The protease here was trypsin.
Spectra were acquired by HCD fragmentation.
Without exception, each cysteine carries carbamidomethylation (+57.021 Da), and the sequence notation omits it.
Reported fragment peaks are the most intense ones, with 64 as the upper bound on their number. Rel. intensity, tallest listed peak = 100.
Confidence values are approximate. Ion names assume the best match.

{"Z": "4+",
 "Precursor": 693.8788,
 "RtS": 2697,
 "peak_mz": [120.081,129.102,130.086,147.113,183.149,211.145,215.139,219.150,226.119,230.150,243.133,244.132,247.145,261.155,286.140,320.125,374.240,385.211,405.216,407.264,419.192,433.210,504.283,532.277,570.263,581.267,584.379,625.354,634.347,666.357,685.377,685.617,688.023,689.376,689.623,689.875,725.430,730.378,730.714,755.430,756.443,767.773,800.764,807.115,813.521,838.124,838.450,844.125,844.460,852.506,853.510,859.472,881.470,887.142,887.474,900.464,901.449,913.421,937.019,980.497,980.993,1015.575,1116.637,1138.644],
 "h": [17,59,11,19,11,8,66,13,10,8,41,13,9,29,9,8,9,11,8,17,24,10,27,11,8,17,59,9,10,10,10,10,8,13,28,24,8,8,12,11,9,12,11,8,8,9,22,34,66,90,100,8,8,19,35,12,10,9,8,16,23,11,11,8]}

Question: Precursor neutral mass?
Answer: That works out to 2771.486 Da: (m/z − 1.00728) × 4.

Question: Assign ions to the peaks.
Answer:
- 120.081: imm F
- 129.102: y1-18
- 130.086: y1-17
- 147.113: y1
- 215.139: a2
- 243.133: b2
- 244.132: y2-17
- 261.155: y2
- 374.240: y3
- 385.211: b11^3
- 407.264: y7^2
- 504.283: internal IDKF
- 584.379: y5
- 689.376: precursor-18^4
- 689.623: precursor-17^4
- 689.875: precursor-17^4 isotope
- 730.378: b20^3
- 730.714: b20^3 isotope
- 767.773: y21^3
- 813.521: y7
- 838.124: b23^3
- 844.125: y23^3
- 844.460: y23^3 isotope
- 887.142: y24^3
- 887.474: y24^3 isotope
- 900.464: b8
- 937.019: y17^2
- 980.497: b18^2
- 980.993: b18^2 isotope
- 1015.575: y9
- 1116.637: y10

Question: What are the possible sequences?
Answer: LENDGSRKPGVIDKFTSDTKPIINK
Posterior probability: 99%
Not ruled out: none in contention

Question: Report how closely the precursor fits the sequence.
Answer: The theoretical value, m/z 693.8777, yields a relative error of +1.6 ppm.

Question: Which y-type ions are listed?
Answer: y1, y2, y3, y5, y7, y9, y10, y17, y21, y23 and y24.